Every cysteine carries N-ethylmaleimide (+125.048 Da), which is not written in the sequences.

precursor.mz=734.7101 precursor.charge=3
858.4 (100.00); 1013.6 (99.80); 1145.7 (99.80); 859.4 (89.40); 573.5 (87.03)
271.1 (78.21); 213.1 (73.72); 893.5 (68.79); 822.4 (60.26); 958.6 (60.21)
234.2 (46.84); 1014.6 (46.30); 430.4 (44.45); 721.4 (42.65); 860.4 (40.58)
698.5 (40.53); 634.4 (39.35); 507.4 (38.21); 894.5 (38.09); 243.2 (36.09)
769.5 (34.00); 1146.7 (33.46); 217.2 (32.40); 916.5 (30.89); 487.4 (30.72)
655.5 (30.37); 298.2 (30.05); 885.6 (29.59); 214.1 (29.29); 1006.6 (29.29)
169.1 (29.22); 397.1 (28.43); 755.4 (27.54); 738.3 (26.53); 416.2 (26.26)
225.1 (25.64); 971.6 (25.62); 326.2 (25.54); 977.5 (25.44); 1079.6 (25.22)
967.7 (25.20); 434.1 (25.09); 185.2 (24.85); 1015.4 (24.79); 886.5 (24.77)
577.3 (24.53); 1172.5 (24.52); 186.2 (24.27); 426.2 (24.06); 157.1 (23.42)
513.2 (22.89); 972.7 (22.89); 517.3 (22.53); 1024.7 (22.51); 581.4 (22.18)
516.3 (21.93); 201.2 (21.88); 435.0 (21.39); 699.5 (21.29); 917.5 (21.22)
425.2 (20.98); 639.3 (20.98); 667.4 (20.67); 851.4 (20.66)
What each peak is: y2 234.2; y4 577.3; y7 858.4; y8 971.6; y12²⁺ 698.5; y13²⁺ 755.4; b2 271.1; b3 434.1; b4 581.4; b8²⁺ 516.3; b12²⁺ 721.4; b3-H2O 416.2; b8-H2O 1013.6; a2 243.2; b8-H2O 13C 1014.6
Candidate: [Acetyl]-LDYFLLSHSLLPALCDSK - strong
Modified residues: acetylation on the N-terminus
Mass error: +0.3 ppm
Explained intensity: 28%
Bonds covered: 11 of 17
Measured neutral mass: 2201.108 Da
Order not fixed by the main ion series: L1-D2, S7-H8, S9-L10, A13-L14, C15-D16, S17-K18

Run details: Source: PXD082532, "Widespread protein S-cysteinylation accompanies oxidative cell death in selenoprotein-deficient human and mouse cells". Species in the dataset: Homo sapiens and Mus musculus. The peptides come from proteins digested with trypsin. Fragment spectra were generated by HCD and measured on Orbitrap Fusion Lumos. Low-resolution MS/MS; allow 0.5 m/z on fragment masses.